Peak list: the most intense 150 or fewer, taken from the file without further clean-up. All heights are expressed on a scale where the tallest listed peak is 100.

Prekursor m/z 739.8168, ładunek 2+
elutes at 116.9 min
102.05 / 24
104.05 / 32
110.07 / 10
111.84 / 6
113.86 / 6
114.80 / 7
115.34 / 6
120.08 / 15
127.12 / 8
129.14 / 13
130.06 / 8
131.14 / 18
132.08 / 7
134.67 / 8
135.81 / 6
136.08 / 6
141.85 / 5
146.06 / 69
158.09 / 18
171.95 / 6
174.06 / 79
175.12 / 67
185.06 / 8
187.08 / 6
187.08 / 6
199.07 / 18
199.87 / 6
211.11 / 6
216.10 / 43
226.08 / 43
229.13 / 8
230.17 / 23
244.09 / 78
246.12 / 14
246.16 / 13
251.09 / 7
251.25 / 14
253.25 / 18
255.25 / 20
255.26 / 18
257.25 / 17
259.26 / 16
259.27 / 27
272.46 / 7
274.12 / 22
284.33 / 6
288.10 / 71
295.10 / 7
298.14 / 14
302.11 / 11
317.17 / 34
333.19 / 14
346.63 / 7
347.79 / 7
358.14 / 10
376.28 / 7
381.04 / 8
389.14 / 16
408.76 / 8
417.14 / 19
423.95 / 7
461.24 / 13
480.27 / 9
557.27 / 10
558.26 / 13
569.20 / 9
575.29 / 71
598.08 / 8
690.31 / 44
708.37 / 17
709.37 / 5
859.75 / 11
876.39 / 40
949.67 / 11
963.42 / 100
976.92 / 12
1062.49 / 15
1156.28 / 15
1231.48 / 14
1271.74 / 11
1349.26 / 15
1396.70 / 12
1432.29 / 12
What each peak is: 175.12 = y1 +R | 246.16 = y2 +A | 333.19 = y3 +S | 461.24 = y4 +Q | 575.29 = y5 +N | 690.31 = y6 +D | 876.39 = y7 +W | 963.42 = y8 +S | 1062.49 = y9 +V | 174.06 = b1 +(ac)-M | 288.10 = b2 +N | 417.14 = b3 +E | 158.09 = y1-NH3 | 229.13 = y2-NH3 | 557.27 = y5-H2O | 558.26 = y5-NH3 | 146.06 = a1 | 389.14 = a3 | 216.10 = internal-QS | 226.08 = internal-NE-H2O | 244.09 = internal-NE | 246.12 = internal-SW-CO | 274.12 = internal-SW | 302.11 = internal-WD | 358.14 = internal-DNQ | 102.05 = imm E | 104.05 = imm M | 127.12 = reporter | 129.14 = reporter | 131.14 = reporter
Call: (ac)-MNEVSWDNQSAR
Confidence in the match: 99%
Formula: C60H91N19O23S; Monoisotopic mass: 1477.6256 Da; Mass error: -4.4 ppm; Explained intensity: 63%; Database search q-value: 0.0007; Species: Mytilus galloprovincialis; Residues whose order the peaks leave open: none

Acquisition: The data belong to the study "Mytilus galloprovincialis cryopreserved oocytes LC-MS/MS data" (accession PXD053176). Organism: Mytilus galloprovincialis. Conditions of this sample: material: oocytes; multiplexed conditions: seawater control, DMSO 1.5 M, ethylene glycol 1.5 M, each cryoprotectant with flash freezing or monitored slow freezing; fraction: 1. Proteolysis: trypsin. Spectra from LTQ Orbitrap Elite.